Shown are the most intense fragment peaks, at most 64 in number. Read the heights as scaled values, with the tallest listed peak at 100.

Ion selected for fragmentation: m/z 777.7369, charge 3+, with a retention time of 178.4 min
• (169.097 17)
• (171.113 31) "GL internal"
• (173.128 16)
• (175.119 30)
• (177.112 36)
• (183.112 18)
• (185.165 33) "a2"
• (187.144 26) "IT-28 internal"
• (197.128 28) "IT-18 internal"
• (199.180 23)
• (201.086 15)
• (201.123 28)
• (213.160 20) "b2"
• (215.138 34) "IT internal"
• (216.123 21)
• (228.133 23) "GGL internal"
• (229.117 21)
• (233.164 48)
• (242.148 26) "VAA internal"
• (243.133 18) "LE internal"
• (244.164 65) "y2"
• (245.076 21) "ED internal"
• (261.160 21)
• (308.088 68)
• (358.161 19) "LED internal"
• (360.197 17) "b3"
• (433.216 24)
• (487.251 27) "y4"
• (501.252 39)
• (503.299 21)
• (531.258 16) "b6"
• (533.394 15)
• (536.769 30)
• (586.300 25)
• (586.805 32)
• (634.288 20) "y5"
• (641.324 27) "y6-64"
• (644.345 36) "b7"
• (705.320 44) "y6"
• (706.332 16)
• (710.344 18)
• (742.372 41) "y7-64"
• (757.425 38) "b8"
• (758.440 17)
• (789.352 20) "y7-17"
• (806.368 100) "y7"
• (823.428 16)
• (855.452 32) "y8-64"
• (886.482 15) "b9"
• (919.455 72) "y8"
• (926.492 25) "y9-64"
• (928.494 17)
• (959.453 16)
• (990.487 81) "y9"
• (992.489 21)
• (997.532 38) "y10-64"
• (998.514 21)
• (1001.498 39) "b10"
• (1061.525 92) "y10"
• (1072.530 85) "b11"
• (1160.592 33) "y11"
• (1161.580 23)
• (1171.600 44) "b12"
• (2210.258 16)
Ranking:
1. VLM(+15.99)GGGLLEDAVVAAITAM(+15.99)NEPK | 99%
Molecular formula: C100H171N25O34S2; Matched intensity: 64%; Bond coverage: 17 of 22; From protein: Heterochromatin protein 1-binding protein 3 (hp1bp3, A0A8M1NV21); Residues: 303-325; Organism: Danio rerio

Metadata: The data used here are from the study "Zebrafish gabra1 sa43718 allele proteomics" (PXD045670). Taxonomy: Danio rerio. The sample: material: whole brain homogenate. The proteins were cleaved with trypsin. Measured on Q Exactive.